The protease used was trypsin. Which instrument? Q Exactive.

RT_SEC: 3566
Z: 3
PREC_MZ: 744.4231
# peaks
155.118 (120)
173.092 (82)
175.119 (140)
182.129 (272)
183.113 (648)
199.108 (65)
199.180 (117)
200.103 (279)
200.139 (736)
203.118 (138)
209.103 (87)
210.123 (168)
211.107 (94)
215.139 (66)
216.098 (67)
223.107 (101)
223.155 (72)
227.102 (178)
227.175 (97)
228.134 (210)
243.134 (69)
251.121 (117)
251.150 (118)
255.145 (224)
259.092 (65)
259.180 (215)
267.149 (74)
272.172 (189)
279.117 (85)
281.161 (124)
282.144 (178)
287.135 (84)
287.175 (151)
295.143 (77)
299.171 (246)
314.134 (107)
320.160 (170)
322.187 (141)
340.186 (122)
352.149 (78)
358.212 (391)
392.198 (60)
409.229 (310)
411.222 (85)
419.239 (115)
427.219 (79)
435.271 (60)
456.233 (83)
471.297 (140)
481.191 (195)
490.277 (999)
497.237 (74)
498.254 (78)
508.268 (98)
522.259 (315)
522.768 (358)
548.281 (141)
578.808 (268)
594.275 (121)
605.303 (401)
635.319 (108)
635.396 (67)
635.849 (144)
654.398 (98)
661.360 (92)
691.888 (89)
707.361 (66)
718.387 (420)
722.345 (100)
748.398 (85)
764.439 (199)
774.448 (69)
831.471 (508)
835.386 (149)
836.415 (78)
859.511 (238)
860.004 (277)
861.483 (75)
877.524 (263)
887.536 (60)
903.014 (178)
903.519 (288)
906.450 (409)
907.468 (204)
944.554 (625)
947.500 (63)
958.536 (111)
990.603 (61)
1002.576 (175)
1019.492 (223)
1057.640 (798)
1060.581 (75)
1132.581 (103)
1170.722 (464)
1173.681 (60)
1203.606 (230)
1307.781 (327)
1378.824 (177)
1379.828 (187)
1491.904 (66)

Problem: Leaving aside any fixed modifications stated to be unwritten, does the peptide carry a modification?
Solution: No modifications to list.

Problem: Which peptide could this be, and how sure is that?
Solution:
#1 QVAQSPELAHLLLILDAFPR - very strong, 99%

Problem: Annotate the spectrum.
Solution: 175.119 (y1+), 199.108 (int(PE-CO)), 199.180 (int(LL-CO)), 200.103 (int(AQ)), 200.139 (a2+), 209.103 (int(AH)), 210.123 (y3++), 211.107 (b2-NH3+), 215.139 (int(EL-CO)), 216.098 (int(QS)), 223.155 (int(HL-CO)), 227.102 (int(PE)), 227.175 (int(LL)), 228.134 (b2+), 243.134 (int(EL)), 251.150 (int(HL)), 255.145 (y2-NH3+), 272.172 (y2+), 281.161 (b3-H2O+), 282.144 (b3-NH3+), 287.135 (int(AQS)), 299.171 (b3+), 314.134 (int(SPE)), 322.187 (int(LAH)), 340.186 (int(PEL)), 411.222 (int(PELA)), 419.239 (y3+), 427.219 (int(SPEL)), 435.271 (int(LAHL)), 490.277 (y4+), 497.237 (b5-NH3+), 548.281 (int(PELAH)), 578.808 (b11-H2O++), 605.303 (y5+), 654.398 (y11++), 691.888 (b13-H2O++), 718.387 (y6+), 722.345 (b7-H2O+), 831.471 (y7+), 836.415 (b8-NH3+), 859.511 (y15++), 903.014 (y16++), 903.519 (y16++ 13C), 944.554 (y8+), 958.536 (y17-NH3++), 1057.640 (y9+), 1170.722 (y10+), 1307.781 (y11+), 1378.824 (y12+), 1379.828 (y12+ 13C), 1491.904 (y13+)